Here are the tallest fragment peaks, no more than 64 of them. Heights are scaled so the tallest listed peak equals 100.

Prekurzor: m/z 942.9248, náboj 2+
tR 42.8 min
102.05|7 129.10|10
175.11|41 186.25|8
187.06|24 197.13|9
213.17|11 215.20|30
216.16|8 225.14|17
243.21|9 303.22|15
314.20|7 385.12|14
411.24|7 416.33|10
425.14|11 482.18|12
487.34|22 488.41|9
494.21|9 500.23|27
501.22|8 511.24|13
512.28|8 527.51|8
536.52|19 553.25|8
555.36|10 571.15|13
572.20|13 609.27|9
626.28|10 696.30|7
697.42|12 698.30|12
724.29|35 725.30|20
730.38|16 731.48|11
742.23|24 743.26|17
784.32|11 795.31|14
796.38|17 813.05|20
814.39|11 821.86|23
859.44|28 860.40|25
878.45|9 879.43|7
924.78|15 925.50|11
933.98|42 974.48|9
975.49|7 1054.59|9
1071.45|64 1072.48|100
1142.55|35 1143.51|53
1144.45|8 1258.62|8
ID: QLNTQASM[Oxidation]VEM[Oxidation]TDTQR - 0.90
Modifications: oxidation on M8 and oxidation on M11 | Calculated mass: 1883.8353 Da | Precursor error: -0.1 ppm | Share of listed intensity explained: 14% | Backbone bonds with an ion: 3 of 15 | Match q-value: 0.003 | Observed mass: 1883.835 Da
What each peak is:
| m/z | ion |
|---|---|
| 175.11 | y1 +R |
| 303.22 | y2 +Q |
| 1142.55 | y9 |
| 878.45 | y7-18 |
| 225.14 | b2-17 |
| 933.98 | p-18^2 |

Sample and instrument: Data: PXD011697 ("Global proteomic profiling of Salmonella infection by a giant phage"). This sample is of Salmonella phage SPN3US origin. Cells pelleted, boiled in SDS buffer, separated on 12% SDS-PAGE, each lane cut into six slices, reduced (TCEP), alkylated (iodoacetamide), trypsin digested in gel; HPLC-ESI-MS/MS on Orbitrap Fusion Lumos. The proteins had been digested by trypsin. The instrument was Orbitrap Fusion Lumos. The fragment scans are low resolution (about ±0.5 m/z).